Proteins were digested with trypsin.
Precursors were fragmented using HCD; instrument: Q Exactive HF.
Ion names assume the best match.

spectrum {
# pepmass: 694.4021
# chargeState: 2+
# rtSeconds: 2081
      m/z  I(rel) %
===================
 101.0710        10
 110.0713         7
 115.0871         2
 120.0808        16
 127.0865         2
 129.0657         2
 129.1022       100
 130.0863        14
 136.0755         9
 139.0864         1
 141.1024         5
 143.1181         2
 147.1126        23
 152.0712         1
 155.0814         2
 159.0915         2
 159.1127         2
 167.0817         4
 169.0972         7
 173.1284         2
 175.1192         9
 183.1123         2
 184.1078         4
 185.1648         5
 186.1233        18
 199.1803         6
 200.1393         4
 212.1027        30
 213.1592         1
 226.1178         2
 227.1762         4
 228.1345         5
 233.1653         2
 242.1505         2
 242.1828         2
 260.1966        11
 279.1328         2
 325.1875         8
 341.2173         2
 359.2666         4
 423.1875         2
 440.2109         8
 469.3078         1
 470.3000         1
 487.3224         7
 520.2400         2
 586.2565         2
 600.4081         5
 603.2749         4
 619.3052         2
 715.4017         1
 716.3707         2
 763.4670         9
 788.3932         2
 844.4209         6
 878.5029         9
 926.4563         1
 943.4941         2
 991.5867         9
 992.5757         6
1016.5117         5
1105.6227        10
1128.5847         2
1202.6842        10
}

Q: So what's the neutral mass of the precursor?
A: It comes to 1386.790 Da, via (m/z − 1.00728) × 2.

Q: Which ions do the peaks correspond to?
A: 101.07: imm(Q), 129.10: y1-H2O, 130.09: y1-NH3, 136.08: imm(Y), 147.11: y1, 169.10: b2-NH3, 186.12: b2, 260.20: y2, 325.19: internal PNL, 341.22: internal IQV, 359.27: y3, 440.21: internal PNLD, 470.30: y4-NH3, 487.32: y4, 520.24: internal DYIQ, 600.41: y5, 603.27: internal PNLDY, 763.47: y6, 788.39: b7, 878.50: y7, 991.59: y8, 1105.62: y9, 1202.68: y10

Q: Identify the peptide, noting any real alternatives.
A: GKPNLDYIQVIK (confident, 99%)

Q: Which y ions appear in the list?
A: y1, y2, y3, y4, y5, y6, y7, y8, y9 and y10.

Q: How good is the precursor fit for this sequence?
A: The theoretical value, m/z 694.4008, yields a relative error of +1.8 ppm.